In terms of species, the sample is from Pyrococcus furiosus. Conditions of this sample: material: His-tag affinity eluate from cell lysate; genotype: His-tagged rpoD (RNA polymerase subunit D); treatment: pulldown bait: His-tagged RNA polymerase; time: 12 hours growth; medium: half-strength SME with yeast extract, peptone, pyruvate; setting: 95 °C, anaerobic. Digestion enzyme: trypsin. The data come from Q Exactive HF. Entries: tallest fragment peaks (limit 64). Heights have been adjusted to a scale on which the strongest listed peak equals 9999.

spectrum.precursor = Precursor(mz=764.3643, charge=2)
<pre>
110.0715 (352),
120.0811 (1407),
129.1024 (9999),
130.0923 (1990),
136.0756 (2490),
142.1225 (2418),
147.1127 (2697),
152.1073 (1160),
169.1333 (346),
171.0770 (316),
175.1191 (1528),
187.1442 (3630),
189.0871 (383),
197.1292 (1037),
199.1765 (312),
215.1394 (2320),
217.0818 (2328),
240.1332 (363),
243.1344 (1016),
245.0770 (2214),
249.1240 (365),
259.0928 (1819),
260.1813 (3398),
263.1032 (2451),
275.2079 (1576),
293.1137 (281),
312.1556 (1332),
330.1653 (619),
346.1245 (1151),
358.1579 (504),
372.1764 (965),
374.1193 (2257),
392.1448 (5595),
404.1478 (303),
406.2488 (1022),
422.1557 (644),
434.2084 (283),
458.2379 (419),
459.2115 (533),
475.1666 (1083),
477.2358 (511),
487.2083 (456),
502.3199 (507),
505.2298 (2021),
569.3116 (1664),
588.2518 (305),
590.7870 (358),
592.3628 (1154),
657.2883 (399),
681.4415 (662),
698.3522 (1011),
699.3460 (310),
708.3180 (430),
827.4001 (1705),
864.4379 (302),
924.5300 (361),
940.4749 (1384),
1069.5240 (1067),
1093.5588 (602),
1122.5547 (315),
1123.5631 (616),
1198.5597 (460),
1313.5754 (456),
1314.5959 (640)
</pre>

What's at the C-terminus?
Lysine, written K.

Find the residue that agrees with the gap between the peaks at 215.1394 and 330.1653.
Delta = 115.0259; match: aspartate (D) (residue mass 115.0269).

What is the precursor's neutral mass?
1526.714 Da [(m/z − 1.00728) × 2].

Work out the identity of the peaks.
y1 +K at 147.1127, y2 +K at 275.2079, y3 +M at 406.2488, y4 +Y at 569.3116, y5 +E at 698.3522, y6 +E at 827.4001, y7 +I at 940.4749, y8 +E at 1069.5240, y9 +E at 1198.5597, y10 +D at 1313.5754, b2 +LT at 215.1394, b3 +D at 330.1653, b4 +E at 459.2115, b5 +E at 588.2518, y1-H2O at 129.1024, y9-H2O²⁺ at 590.7870, b2-H2O at 197.1292, b3-H2O at 312.1556, a2 at 187.1442, internal TDE at 346.1245, internal EEI at 372.1764, internal DEE at 374.1193, internal EEY-H2O at 404.1478, internal EEY at 422.1557, internal TDEE at 475.1666, imm. Y at 136.0756

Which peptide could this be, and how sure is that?
LTDEEIEEYMKK [99%]

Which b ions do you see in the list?
b2, b3, b4 and b5.

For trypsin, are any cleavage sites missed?
The missed-cleavage count is 1, with no cut after K11.

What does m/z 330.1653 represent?
Peak at m/z 330.1653, assigned b3: the first 3 residues (LTD), charge 1+.